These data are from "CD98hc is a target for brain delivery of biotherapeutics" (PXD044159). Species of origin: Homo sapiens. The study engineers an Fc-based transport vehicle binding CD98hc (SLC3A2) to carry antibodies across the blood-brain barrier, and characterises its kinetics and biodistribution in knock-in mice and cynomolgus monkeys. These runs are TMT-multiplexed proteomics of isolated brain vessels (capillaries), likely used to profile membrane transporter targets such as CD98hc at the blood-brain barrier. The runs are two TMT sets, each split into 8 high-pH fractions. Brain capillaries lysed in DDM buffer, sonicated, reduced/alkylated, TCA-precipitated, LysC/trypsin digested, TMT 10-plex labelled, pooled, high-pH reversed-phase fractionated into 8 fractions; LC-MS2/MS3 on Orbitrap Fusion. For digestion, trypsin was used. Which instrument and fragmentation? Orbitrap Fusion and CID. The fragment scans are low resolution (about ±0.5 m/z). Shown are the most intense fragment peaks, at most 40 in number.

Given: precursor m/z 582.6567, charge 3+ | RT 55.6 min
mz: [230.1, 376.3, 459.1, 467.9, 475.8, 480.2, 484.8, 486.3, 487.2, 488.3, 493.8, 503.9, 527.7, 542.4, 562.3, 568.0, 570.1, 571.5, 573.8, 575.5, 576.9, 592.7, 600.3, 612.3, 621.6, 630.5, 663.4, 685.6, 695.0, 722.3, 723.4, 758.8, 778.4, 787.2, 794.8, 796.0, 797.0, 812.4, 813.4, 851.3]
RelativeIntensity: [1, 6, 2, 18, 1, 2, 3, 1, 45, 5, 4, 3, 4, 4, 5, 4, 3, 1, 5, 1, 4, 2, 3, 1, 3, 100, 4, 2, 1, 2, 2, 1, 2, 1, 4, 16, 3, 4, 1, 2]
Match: [TMT6plex]-AADLPDRDTWK[TMT6plex]
Match probability: 99%
Mods: a TMT 6/10/11-plex tag on the N-terminus and a TMT 6/10/11-plex tag on K11 | Calculated mass: 1744.9514 Da | Error: -1.8 ppm | Cleavages seen: 7 of 10 | Taxon: Homo sapiens | Neutral mass: 1744.948 Da
Annotated peaks:
m/z 376.3: y1
m/z 467.9: y5++
m/z 484.8: b7++
m/z 487.2: b3
m/z 488.3: b3 isotope
m/z 542.4: b8++
m/z 562.3: y2
m/z 573.8: y7++
m/z 600.3: b4
m/z 630.5: y8++
m/z 663.4: y3
m/z 812.4: b6
m/z 813.4: b6 isotope